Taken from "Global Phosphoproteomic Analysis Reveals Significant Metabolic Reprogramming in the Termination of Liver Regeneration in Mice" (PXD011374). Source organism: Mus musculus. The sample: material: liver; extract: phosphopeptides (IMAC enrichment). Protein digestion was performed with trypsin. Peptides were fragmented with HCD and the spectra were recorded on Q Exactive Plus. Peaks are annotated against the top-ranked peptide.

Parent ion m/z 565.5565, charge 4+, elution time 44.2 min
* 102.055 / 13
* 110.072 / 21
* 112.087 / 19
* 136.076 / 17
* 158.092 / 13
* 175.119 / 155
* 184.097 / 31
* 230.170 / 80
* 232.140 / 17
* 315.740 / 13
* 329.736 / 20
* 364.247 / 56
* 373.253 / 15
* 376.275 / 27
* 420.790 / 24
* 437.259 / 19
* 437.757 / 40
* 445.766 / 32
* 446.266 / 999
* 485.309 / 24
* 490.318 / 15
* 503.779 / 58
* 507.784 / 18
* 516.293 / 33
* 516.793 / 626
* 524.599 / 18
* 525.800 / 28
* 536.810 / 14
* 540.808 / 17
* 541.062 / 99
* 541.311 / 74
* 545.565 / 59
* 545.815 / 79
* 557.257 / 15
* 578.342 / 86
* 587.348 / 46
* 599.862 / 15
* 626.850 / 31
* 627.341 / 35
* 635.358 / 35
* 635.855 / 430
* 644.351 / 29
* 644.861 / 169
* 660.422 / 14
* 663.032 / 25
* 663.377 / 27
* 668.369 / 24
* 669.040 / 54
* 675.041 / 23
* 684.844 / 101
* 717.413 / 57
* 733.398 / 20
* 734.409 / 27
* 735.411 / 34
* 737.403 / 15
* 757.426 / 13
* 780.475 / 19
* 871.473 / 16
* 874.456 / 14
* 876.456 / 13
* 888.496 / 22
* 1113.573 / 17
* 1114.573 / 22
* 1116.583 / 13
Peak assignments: y1 = 175.119; y5++ = 446.266; y6++ = 503.779; b2++ = 329.736; b8++ = 684.844; y1-NH3 = 158.092; y5-H2O++ = 437.259; y5-NH3++ = 437.757; b3-H3PO4++ = 364.247; b4-H3PO4++ = 420.790; b5-H3PO4++ = 485.309; b7-H3PO4++ = 578.342; b8-H3PO4++ = 635.855; p-H3PO4++++ = 541.062; internal-DPFK(tmt) = 717.413; imm(E) = 102.055; imm(R-NH3) = 112.087; intact tag = 230.170; p-H3PO4++++ 13C = 541.311
Proposed sequence: (tmt)-AK(tmt)S(ph)IEADDPFK(tmt)DR - very high
Theoretical neutral mass: 2258.1916 Da
Matched intensity: 56%
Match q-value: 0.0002
Protein: SPARC related modular calcium binding 1 (Smoc1, A0A0R4J1E4)
Organism: Mus musculus
Measured neutral mass: 2258.197 Da